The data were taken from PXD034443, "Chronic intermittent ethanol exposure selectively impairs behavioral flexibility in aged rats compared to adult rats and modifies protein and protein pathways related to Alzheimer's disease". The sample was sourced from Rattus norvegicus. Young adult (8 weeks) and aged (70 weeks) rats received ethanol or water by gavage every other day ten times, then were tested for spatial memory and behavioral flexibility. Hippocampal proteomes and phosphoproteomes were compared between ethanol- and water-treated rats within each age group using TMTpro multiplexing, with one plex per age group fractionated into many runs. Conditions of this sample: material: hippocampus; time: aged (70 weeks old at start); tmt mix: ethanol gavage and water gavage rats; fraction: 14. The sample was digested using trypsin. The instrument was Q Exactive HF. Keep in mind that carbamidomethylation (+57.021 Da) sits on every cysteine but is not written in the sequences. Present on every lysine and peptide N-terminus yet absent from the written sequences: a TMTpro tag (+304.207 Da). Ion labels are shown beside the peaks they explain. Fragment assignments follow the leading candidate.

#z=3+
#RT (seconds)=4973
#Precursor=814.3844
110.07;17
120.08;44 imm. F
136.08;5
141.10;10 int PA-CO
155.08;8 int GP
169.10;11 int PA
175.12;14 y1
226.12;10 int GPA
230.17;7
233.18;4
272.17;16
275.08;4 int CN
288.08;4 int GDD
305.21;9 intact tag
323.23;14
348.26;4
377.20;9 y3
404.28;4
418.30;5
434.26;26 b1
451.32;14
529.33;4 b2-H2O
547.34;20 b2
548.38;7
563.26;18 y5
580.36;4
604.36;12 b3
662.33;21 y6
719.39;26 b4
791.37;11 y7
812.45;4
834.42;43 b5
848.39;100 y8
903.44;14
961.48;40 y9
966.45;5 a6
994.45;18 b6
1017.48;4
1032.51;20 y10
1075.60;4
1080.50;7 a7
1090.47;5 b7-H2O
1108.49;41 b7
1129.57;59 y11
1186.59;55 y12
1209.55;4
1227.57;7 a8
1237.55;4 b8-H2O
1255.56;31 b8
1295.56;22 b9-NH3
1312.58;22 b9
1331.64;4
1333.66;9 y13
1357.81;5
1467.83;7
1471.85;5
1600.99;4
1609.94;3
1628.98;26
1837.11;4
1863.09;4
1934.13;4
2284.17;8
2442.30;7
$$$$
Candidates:
  ELGDDCNFGPALGEVGEAMR (very high, 99%)
Modifications: only the fixed ones
Matched intensity: 78%
Measured neutral mass: 2440.131 Da